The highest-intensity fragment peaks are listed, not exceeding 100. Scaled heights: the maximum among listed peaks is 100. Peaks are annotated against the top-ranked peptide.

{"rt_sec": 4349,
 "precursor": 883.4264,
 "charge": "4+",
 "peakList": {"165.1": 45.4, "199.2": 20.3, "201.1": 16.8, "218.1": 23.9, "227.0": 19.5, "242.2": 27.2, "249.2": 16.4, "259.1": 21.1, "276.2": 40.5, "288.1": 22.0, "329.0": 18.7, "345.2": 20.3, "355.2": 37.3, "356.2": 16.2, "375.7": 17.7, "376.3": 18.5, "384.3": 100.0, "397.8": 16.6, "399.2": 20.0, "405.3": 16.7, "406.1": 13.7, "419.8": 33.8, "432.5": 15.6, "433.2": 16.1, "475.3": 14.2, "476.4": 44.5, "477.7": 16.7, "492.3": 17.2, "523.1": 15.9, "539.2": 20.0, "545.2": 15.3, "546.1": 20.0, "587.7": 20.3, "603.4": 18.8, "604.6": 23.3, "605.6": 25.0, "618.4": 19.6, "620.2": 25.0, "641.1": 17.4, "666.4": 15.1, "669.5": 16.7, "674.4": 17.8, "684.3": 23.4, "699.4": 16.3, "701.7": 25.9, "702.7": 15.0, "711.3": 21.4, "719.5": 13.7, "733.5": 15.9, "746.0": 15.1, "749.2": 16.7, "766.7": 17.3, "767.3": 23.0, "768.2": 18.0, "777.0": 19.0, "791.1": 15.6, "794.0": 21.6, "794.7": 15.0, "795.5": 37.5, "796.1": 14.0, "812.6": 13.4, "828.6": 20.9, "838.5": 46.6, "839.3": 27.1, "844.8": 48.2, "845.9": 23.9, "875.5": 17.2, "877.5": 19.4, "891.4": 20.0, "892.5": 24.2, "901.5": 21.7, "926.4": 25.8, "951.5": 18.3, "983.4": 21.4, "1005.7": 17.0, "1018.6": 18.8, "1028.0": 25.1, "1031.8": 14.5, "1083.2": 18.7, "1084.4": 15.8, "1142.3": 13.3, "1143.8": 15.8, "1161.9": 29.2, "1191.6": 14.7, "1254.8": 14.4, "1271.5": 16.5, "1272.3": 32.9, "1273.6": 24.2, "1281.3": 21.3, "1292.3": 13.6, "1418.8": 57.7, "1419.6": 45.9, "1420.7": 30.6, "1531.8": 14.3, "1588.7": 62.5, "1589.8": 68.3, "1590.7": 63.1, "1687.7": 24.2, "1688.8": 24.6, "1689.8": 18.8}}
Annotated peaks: 218.1 -> y2; 355.2 -> y3; 539.2 -> y5; 699.4 -> y6; 812.6 -> y7; 1272.3 -> y11; 1589.8 -> y14; 844.8 -> y15²⁺; 901.5 -> y16²⁺; 983.4 -> y17²⁺; 1018.6 -> y18²⁺; 1083.2 -> y19²⁺; 1028.0 -> y28³⁺; 276.2 -> b2; 620.2 -> b6; 767.3 -> b7; 384.3 -> b7²⁺; 838.5 -> b8; 419.8 -> b8²⁺; 951.5 -> b9; 476.4 -> b9²⁺; 1588.7 -> b29²⁺; 201.1 -> y2-NH3; 259.1 -> b2-NH3; 345.2 -> b3-H2O; 433.2 -> b4-NH3; 795.5 -> y14²⁺ or y7-NH3; 839.3 -> b8 iso1; 1590.7 -> y14 iso1
Candidates:
* FQSSAVM(ox)ALQEASEAYLVGLFEDTN(deam)LC(cam)AIHAK | 40%
* other | 60%
Observed mass: 3529.676 Da

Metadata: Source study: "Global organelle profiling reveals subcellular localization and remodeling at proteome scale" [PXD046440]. The study's record names Homo sapiens and Human coronavirus OC43. The sample: strain: HEK293; material: cells. Digestion protease: trypsin. How were the spectra acquired? On Orbitrap Fusion Lumos, using HCD. The fragment scans are low resolution (about ±0.5 m/z).